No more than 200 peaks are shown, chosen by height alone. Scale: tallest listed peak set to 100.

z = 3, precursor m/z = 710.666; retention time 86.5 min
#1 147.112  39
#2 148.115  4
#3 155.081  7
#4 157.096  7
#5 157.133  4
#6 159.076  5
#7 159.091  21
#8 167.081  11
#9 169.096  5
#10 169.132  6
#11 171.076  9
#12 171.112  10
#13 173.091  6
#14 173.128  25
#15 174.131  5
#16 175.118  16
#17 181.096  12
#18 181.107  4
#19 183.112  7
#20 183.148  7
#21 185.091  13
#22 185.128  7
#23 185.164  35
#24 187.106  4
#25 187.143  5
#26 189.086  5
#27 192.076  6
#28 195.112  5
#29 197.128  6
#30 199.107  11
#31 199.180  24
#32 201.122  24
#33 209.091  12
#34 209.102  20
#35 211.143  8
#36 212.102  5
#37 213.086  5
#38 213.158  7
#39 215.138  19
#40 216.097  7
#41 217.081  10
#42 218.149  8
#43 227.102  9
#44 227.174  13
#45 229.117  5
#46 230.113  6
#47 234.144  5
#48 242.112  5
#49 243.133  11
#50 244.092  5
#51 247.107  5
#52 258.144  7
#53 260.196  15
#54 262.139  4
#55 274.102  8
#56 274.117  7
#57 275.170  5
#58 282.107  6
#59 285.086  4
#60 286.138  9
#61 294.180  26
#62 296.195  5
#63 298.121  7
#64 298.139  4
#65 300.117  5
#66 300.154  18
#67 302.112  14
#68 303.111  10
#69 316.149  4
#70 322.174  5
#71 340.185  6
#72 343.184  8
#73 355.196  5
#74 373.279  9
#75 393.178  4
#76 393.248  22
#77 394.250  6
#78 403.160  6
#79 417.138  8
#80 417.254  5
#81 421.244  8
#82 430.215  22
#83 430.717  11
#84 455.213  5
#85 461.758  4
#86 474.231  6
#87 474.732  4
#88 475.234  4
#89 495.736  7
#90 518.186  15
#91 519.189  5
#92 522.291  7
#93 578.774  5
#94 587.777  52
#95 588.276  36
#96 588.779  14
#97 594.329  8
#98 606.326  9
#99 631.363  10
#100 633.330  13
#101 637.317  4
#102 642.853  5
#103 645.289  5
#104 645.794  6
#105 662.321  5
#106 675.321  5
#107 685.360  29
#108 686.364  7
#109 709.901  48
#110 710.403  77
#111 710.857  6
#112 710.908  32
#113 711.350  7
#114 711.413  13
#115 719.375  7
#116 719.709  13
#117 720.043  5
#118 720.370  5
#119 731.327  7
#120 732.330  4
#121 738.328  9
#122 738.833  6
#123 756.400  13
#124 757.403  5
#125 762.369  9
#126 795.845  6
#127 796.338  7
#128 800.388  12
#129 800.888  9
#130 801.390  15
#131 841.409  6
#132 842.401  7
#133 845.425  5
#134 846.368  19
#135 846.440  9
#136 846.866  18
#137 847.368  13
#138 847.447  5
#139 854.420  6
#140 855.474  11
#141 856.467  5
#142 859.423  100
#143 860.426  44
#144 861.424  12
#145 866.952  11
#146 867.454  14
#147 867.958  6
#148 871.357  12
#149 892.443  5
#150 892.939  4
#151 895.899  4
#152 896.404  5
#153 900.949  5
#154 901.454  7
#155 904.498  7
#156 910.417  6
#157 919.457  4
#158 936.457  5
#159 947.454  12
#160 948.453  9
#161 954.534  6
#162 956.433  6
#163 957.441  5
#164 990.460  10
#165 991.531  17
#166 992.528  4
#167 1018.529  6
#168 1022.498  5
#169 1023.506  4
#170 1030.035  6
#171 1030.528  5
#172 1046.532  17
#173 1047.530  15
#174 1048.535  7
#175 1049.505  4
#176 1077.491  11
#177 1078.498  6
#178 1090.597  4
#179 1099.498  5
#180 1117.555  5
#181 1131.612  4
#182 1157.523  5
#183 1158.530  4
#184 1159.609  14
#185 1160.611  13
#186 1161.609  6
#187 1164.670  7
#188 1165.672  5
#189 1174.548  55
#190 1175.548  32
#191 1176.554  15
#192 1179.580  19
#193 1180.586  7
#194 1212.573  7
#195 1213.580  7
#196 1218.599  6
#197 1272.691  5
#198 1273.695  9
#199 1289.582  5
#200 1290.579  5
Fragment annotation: 147.112 (y1 +K), 417.254 (y3 +RN), 633.330 (y5 +SE), 762.369 (y6 +E), 859.423 (y7 +P), 430.215 (y7 2+), 990.460 (y8 +M), 495.736 (y8 2+), 1077.491 (y9 +S), 1174.548 (y10 +P), 587.777 (y10 2+), 1289.582 (y11 +D), 645.289 (y11 2+), 738.328 (y12 2+ +W), 795.845 (y13 2+ +D), 846.368 (y14 2+ +T), 895.899 (y15 2+ +V), 227.102 (b2 +EP), 340.185 (b3 +L), 841.409 (b7), 956.433 (b8 +D), 842.401 (y7-NH3), 1157.523 (y10-NH3), 578.774 (y10-H2O 2+), 209.091 (b2-H2O), 322.174 (b3-H2O), 421.244 (b4-H2O), 522.291 (b5-H2O), 637.317 (b6-H2O), 199.107 (a2), 282.107 (int DPS-H2O), 298.139 (int VTD-H2O), 300.117 (int DPS), 316.149 (int VTD), 403.160 (int TDW), 417.138 (int DWD), 518.186 (int TDWD), 159.091 (immonium W), 148.115 (y1 13C), 430.717 (y7 2+ 13C), 519.189 (int TDWD 13C), 588.276 (y10 2+ 13C), 588.779 (y10 2+ 13C2), 645.794 (y11 2+ 13C), 738.833 (y12 2+ 13C), 846.866 (y14 2+ 13C), 847.368 (y14 2+ 13C2), 860.426 (y7 13C), 861.424 (y7 13C2), 896.404 (y15 2+ 13C), 957.441 (b8 13C), 1078.498 (y9 13C), 1158.530 (y10-NH3 13C), 1175.548 (y10 13C), 1176.554 (y10 13C2), 1290.579 (y11 13C)
Suggested sequence: EPLVTDWDPSMPESERNK, 0.99
Modified residues: none
Monoisotopic mass: 2128.9735 Da
Matched intensity: 36%
Bonds covered: 14 of 17
Probable second peptide in the scan: AAC(+57.02)PELDNPPLVVAPNQQAK, 3+, precursor 711.36. Ions: 218.149 (y2), 303.111 (b3), 685.360 (y6), 756.400 (y7), 871.357 (b8), 954.534 (y9), 1164.670 (y11)

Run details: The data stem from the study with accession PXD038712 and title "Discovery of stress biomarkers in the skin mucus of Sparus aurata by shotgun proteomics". Source species: Sparus aurata. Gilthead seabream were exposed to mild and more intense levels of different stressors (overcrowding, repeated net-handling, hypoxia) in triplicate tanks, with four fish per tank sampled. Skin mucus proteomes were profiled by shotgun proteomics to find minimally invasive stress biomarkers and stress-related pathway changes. Sample details: material: skin mucus; treatment: hypoxia. Enzymatic digestion was performed using trypsin. The instrument in this experiment was Q Exactive.